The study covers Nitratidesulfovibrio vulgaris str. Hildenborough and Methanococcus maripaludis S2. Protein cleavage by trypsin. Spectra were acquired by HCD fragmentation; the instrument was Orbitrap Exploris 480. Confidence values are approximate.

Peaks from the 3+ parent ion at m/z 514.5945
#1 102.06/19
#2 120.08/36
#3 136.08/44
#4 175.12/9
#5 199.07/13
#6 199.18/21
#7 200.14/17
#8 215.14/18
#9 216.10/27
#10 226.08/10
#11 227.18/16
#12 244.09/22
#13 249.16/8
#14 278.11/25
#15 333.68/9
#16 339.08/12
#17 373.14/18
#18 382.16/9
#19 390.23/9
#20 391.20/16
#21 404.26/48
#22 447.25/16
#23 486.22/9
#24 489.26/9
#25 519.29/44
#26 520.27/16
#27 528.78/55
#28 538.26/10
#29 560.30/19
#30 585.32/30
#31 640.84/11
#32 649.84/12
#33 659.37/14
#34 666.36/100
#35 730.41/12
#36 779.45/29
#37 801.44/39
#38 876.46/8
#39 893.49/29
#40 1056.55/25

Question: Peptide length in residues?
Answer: Residues: 12.

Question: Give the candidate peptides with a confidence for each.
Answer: NEEIYNIFDTRK (prob. 99%)

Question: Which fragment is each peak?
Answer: 102.06 (Imm-E); 120.08 (Imm-F); 136.08 (Imm-Y); 216.10 (a2+); 226.08 (b2-H2O+); 244.09 (b2+); 278.11 (YN internal); 333.68 (y5++); 373.14 (b3+); 390.23 (y6++); 391.20 (IYN internal); 404.26 (y3+); 447.25 (y7++); 486.22 (b4+); 519.29 (y4+); 520.27 (y8-NH3++); 528.78 (y8++); 538.26 (YNIF internal); 585.32 (y9++); 640.84 (y10-H2O++); 649.84 (y10++); 666.36 (y5+); 779.45 (y6+); 876.46 (y7-NH3+); 893.49 (y7+); 1056.55 (y8+)

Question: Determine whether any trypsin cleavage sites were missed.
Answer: After R11; 1 in total.